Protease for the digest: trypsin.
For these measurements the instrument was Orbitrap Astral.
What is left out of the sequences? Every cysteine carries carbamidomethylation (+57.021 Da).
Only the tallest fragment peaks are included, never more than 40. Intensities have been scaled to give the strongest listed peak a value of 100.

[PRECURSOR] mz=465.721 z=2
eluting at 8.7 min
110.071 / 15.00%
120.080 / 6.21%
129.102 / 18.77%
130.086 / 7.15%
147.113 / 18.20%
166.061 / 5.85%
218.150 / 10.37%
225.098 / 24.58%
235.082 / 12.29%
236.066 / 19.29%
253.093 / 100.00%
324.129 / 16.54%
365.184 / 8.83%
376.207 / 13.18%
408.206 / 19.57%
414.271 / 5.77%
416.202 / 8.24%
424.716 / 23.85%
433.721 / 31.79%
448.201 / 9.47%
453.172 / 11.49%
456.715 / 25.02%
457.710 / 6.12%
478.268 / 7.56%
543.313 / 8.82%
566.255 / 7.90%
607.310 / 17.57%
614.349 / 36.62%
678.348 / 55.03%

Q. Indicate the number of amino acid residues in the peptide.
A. A total of 8 residues.

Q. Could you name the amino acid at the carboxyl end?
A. It is lysine (K).

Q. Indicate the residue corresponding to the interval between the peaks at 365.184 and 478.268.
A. They sit 113.084 apart, and that matches leucine or isoleucine (L/I) (residue mass 113.084).

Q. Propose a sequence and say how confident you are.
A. DHAELM[+15.9949]AK
Chance of being right: 0.99

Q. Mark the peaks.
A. 147.113 [y1+], 218.150 [y2+], 365.184 [y3+], 478.268 [y4+], 607.310 [y5+], 678.348 [y6+], 408.206 [y7++], 253.093 [b2+], 324.129 [b3+], 453.172 [b4+], 566.255 [b5+], 129.102 [y1-H2O+], 130.086 [y1-NH3+], 414.271 [y4-CH4SO+], 543.313 [y5-CH4SO+], 614.349 [y6-CH4SO+], 376.207 [y7-CH4SO++], 235.082 [b2-H2O+], 225.098 [a2+], 433.721 [precursor-CH4SO++], 456.715 [precursor-H2O++], 110.071 [imm H]